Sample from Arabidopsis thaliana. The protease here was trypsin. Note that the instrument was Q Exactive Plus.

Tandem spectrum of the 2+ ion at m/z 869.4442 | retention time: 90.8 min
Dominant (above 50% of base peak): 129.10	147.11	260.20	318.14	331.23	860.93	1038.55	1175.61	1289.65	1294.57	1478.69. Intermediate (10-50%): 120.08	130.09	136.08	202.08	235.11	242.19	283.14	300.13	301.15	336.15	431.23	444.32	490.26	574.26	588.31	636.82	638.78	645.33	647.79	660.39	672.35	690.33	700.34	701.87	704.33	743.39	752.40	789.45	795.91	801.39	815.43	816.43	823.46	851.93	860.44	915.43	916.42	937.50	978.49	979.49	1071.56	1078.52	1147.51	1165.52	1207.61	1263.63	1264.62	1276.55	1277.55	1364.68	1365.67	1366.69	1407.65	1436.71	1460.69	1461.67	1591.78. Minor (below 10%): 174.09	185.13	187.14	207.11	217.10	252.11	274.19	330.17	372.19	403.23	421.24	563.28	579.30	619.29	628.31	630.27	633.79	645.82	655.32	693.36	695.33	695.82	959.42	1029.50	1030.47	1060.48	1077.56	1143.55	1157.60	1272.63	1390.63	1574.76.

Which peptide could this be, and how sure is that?
FSTLNHTNYSELALK (99%)

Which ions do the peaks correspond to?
[(120.08, "imm(F)"), (129.10, "y1-H2O"), (130.09, "y1-NH3"), (136.08, "imm(Y)"), (147.11, "y1"), (185.13, "internal LA"), (207.11, "a2"), (217.10, "b2-H2O"), (235.11, "b2"), (242.19, "y2-H2O"), (252.11, "internal NH"), (260.20, "y2"), (318.14, "b3-H2O"), (330.17, "internal SEL"), (331.23, "y3"), (336.15, "b3"), (431.23, "b4-H2O"), (444.32, "y4"), (563.28, "b5"), (574.26, "b10-H2O^2+"), (579.30, "y10-H2O^2+"), (588.31, "y10^2+"), (636.82, "y11-NH3^2+"), (638.78, "b11-H2O^2+"), (645.33, "y11^2+"), (647.79, "b11^2+"), (660.39, "y6"), (672.35, "a6"), (695.33, "b12-H2O^2+"), (695.82, "b12-NH3^2+"), (700.34, "b6"), (701.87, "y12^2+"), (704.33, "b12^2+"), (743.39, "y13-H2O^2+"), (752.40, "y13^2+"), (795.91, "y14^2+"), (801.39, "b7"), (823.46, "y7"), (860.44, "parent-H2O^2+"), (860.93, "parent-NH3^2+"), (915.43, "b8"), (937.50, "y8"), (1038.55, "y9"), (1060.48, "b9-H2O"), (1147.51, "b10-H2O"), (1157.60, "y10-H2O"), (1165.52, "b10"), (1175.61, "y10"), (1272.63, "y11-NH3"), (1277.55, "b11-NH3"), (1289.65, "y11"), (1294.57, "b11"), (1390.63, "b12-NH3"), (1407.65, "b12"), (1460.69, "b13-H2O"), (1461.67, "b13-NH3"), (1478.69, "b13"), (1574.76, "b14-NH3"), (1591.78, "b14")]

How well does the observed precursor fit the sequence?
From the calculated m/z, 869.4440, an error of +0.3 ppm follows.